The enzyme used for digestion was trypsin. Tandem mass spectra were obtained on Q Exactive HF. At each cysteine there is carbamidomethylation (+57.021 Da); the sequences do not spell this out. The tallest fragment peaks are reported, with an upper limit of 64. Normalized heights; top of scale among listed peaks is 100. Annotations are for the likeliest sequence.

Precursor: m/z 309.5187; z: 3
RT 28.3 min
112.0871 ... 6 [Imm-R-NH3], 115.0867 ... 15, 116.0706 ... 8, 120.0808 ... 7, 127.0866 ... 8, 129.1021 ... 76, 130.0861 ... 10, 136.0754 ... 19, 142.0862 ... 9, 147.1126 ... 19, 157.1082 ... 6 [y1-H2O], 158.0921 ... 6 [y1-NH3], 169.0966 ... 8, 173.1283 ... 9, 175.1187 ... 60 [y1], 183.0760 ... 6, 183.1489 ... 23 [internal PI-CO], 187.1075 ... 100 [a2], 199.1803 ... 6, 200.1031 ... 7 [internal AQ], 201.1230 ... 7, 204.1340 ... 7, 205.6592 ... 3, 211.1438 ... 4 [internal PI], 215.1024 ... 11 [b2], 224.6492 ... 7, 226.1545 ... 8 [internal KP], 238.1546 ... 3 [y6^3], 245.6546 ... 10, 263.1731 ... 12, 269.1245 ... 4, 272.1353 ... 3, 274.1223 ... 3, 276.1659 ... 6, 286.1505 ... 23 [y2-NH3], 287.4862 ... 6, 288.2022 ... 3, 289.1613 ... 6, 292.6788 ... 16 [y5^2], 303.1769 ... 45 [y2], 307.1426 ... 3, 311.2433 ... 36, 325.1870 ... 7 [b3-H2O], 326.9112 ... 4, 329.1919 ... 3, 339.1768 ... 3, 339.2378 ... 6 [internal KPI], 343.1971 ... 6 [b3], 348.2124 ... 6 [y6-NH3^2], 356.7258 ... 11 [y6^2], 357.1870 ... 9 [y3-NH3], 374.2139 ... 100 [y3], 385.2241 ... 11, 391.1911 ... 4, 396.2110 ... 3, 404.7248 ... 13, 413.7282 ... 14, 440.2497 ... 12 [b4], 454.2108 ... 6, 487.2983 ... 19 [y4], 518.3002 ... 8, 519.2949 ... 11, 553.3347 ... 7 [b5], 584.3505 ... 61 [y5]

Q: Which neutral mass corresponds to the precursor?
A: 925.534 Da, calculated as (m/z − 1.00728) × 3.

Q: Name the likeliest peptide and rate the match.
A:
1. DVKPIAQR, 99%